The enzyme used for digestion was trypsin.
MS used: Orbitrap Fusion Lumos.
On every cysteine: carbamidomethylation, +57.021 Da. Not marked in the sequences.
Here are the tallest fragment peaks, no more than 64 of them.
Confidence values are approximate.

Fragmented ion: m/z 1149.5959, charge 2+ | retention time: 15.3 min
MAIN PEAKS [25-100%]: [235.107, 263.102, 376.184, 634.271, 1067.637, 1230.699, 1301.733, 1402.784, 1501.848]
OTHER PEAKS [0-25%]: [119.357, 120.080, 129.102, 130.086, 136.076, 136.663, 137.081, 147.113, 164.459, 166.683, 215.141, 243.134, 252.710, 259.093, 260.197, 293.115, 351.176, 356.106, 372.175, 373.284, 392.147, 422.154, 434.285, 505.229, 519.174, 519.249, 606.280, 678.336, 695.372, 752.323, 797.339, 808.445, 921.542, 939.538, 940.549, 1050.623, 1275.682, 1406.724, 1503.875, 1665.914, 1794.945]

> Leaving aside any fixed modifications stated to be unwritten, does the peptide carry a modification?
No, none.

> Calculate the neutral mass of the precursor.
Neutral mass: 2297.177 Da; formula: (m/z − 1.00728) × 2.

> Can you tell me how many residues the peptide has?
Peptide length = 19 residues.

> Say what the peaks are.
120.080: imm. F
129.102: y1-H2O
130.086: y1-NH3
136.076: imm. Y
147.113: y1
215.141: IE-CO internal
235.107: a2
243.134: IE internal
259.093: EE internal
260.197: y2
263.102: b2
293.115: EY internal
372.175: IEE internal
373.284: y3
376.184: b3
422.154: EEY internal
505.229: b4
606.280: a5
634.271: b5
797.339: b6
1050.623: y9-NH3
1067.637: y9
1230.699: y10
1301.733: y11
1402.784: y12
1501.848: y13

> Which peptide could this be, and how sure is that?
- DFIEEYVTAYPNRPMVLLK (very strong, 99%)

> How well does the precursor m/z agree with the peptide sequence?
That is an error of +0.3 ppm, since the calculated m/z is 1149.5956.

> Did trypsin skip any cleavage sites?
No.